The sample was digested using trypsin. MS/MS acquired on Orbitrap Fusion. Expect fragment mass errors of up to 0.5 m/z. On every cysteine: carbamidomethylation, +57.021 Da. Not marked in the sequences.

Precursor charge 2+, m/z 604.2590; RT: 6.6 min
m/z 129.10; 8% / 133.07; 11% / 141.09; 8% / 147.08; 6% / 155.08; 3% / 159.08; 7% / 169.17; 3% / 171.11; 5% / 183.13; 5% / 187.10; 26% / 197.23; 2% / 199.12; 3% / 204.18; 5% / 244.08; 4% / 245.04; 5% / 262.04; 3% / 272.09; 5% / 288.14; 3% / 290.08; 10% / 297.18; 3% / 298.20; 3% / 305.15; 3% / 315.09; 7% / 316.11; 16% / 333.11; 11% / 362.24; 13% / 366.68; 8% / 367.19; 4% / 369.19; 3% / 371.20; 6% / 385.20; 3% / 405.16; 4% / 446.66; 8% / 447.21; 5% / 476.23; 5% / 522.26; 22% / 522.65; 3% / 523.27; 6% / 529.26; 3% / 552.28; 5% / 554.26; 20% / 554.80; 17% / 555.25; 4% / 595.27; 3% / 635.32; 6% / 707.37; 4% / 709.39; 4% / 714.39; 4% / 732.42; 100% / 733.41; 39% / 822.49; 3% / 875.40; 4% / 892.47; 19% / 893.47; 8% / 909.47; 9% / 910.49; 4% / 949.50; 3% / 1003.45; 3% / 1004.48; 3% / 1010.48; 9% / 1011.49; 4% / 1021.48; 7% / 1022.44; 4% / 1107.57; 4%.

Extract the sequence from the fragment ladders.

With m/z 604.2590 and charge 2+, the precursor has a neutral mass of 1206.503 Da.

Beginning at water plus a proton (19.018), read the y ions from the C-terminus:
y1 147.08: +128.06 = K/Q
y2 204.18: +57.10 = G
y3 305.15: +100.97 = T
y4 362.24: +57.09 = G
y5 522.26: +160.02 = C(+57.02)
y6 635.32: +113.06 = L/I
y7 732.42: +97.10 = P
y8 892.47: +160.05 = C(+57.02)
y9 1021.48: +129.01 = E
Delta mass, final y ion to intact peptide (MH+): 186.03 = a gap (could be W, or A + D, or E + G, or S + V, in either order)

b series, reading in from the N-terminus, initial value a proton (1.007):
b ion 187.10: +186.09 = a gap (could be W, or A + D, or E + G, or S + V, in either order)
b ion 316.11: +129.01 = E
b ion 476.23: +160.12 = C(+57.02)

From these steps alone: <gap 186.09>ECPLCGTG(K/Q). L = Leu or Ile.

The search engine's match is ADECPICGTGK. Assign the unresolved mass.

186.09: AD, 186.064 by calculation
Its calculated mass is 1206.501 Da, and the precursor gives 1206.503.

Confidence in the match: confident
Labelled peaks: 129.10 -> y(1)-H2O+, 147.08 -> y(1)+, 159.08 -> a(2)+, 169.17 -> b(2)-H2O+, 187.10 -> b(2)+, 204.18 -> y(2)+, 298.20 -> b(3)-H2O+, 305.15 -> y(3)+, 316.11 -> b(3)+, 362.24 -> y(4)+, 366.68 -> y(7)++, 446.66 -> y(8)++, 476.23 -> b(4)+, 522.26 -> y(5)+, 595.27 -> prec-H2O++, 635.32 -> y(6)+, 714.39 -> y(7)-H2O+, 732.42 -> y(7)+, 733.41 -> y(7)+ iso1, 892.47 -> y(8)+, 893.47 -> y(8)+ iso1, 1003.45 -> y(9)-H2O+, 1021.48 -> y(9)+, 1022.44 -> y(9)+ iso1